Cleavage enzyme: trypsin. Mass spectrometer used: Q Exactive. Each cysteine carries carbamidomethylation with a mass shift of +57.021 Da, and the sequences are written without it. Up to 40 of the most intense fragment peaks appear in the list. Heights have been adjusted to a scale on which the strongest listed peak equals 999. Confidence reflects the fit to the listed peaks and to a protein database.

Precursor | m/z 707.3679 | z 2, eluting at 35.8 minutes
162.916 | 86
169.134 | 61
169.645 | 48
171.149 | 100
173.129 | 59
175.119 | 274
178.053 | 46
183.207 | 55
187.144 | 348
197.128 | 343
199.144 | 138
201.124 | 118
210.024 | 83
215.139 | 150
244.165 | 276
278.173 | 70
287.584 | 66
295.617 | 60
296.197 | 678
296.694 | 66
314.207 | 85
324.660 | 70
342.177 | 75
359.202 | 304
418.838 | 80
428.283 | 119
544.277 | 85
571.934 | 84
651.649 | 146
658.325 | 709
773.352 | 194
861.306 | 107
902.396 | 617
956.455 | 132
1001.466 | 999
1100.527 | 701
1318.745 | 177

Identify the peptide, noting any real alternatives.
1. LTVVVEDNGQPSR (prob. 99%)

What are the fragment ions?
171.15: int(VV-CO), 173.13: int(TV-CO), 175.12: y(1), 187.14: a(2), 197.13: b(2)-H2O, 199.14: int(VV), 201.12: int(TV), 215.14: b(2), 296.20: b(3)-H2O, 314.21: b(3), 342.18: y(3)-NH3, 359.20: y(3), 544.28: y(5), 658.33: y(6), 773.35: y(7), 902.40: y(8), 1001.47: y(9), 1100.53: y(10)

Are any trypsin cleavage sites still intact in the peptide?
None present.

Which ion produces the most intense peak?
The ion y(9) accounts for m/z 1001.466: the last 9 residues (VEDNGQPSR), charge 1+.

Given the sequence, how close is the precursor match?
Theoretical m/z 707.3703; mass error -3.3 ppm.

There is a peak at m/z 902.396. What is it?
The peak at m/z 902.396 is assigned to y(8), which represents the last 8 residues (EDNGQPSR), charge 1+.